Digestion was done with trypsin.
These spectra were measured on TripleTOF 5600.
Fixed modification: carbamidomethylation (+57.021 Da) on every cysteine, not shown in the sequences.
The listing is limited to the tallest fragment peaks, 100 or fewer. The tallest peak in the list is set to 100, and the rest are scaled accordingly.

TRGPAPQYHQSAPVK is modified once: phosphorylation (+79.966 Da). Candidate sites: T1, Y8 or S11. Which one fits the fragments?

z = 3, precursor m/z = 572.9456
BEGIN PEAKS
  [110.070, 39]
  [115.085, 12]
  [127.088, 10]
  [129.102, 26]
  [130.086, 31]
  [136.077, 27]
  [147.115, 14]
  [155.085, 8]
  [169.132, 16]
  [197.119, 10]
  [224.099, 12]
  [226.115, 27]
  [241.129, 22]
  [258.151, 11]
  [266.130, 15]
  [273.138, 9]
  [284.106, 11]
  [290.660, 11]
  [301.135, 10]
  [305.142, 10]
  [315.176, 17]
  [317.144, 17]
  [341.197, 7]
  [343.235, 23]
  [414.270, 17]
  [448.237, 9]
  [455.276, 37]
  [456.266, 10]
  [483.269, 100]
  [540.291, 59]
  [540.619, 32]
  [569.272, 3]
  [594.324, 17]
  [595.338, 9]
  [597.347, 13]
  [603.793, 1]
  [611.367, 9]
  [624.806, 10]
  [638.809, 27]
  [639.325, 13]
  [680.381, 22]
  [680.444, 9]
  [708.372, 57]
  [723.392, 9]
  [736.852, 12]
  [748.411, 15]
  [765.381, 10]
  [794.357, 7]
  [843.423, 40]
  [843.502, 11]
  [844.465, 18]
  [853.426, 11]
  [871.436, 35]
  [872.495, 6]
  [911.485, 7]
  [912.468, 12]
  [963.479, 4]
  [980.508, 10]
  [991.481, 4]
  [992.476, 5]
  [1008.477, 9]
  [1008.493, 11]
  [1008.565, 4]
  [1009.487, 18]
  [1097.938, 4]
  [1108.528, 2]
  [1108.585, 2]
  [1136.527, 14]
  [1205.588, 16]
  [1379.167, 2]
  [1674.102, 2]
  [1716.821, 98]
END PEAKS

So it is S11: TRGPAPQYHQS[Phospho]APVK. b8 at 871.436 and b9 at 1008.493 can be explained by S11 but not by Y8. Take b5 at 483.269, b7 at 708.372 and b8 at 871.436: this evidence fits S11 and not T1.

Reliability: firm
Labelled peaks:
110.070,Imm-H
129.102,y1-H2O
130.086,y1-NH3
136.077,Imm-Y
147.115,y1
226.115,int. PQ
241.129,b2-NH3
258.151,b2
290.660,b6 2+
315.176,b3
343.235,y3
414.270,y4
483.269,b5
540.291,precursor-H3PO4 3+
638.809,b12-H3PO4 2+
680.381,a7
708.372,b7
748.411,y7-H3PO4
853.426,b8-H2O
871.436,b8
911.485,y8-H3PO4
991.481,b9-NH3
1008.493,b9
1205.588,b11-H3PO4
1716.821,precursor